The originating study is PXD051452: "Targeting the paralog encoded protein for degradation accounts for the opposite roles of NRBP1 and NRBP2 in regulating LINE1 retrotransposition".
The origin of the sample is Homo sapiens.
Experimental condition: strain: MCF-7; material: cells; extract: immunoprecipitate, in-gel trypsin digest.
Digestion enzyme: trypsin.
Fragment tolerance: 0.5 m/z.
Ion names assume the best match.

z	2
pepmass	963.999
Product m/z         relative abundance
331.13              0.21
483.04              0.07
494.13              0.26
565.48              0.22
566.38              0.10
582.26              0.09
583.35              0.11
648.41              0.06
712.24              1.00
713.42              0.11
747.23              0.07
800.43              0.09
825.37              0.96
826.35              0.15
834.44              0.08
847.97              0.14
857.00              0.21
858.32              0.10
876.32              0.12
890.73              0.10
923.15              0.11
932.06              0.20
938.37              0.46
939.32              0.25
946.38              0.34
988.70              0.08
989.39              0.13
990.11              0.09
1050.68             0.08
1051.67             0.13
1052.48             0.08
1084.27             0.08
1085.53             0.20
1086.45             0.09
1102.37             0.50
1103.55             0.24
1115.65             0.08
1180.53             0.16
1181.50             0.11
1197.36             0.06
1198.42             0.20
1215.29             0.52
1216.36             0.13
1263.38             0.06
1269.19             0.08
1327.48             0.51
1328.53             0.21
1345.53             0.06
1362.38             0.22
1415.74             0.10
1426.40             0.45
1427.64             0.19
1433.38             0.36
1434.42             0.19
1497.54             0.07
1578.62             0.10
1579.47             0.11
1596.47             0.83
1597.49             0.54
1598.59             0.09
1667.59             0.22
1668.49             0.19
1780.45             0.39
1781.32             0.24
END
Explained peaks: 331.13 is y3 +ALK; 494.13 is y4 +Y; 712.24 is y6 +M(ox)A; 825.37 is y7 +I; 938.37 is y8 +L; 1051.67 is y9 +L; 1180.53 is y10 +E; 1327.48 is y11 +M(ox); 1426.40 is y12 +V; 1497.54 is y13 +A; 857.00 is y15^2+ +NT; 747.23 is b7; 876.32 is b8 +E; 989.39 is b9 +L; 1102.37 is b10 +L; 1215.29 is b11 +I; 1362.38 is b12 +M(ox); 1433.38 is b13 +A; 1596.47 is b14 +Y; 1667.59 is b15 +A; 1780.45 is b16 +L; 483.04 is b5-H2O; 582.26 is b6-H2O; 858.32 is b8-H2O; 1084.27 is b10-H2O; 1197.36 is b11-H2O; 1198.42 is b11-NH3; 1345.53 is b12-NH3; 1578.62 is b14-H2O; 1579.47 is b14-NH3; 713.42 is y6 M+1; 826.35 is y7 M+1; 939.32 is y8 M+1; 1052.48 is y9 M+1; 1103.55 is b10 M+1; 1181.50 is y10 M+1; 1216.36 is b11 M+1; 1328.53 is y11 M+1; 1434.42 is b13 M+1; 1597.49 is b14 M+1; 1668.49 is b15 M+1; 1781.32 is b16 M+1
Possible peptides:
- DVNTAVM(ox)ELLIM(ox)AYALK (confidence 99%)
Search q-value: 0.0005
Taxon: Homo sapiens
Neutral mass: 1925.983 Da
Order taken from the database: D1-V2, N3-T4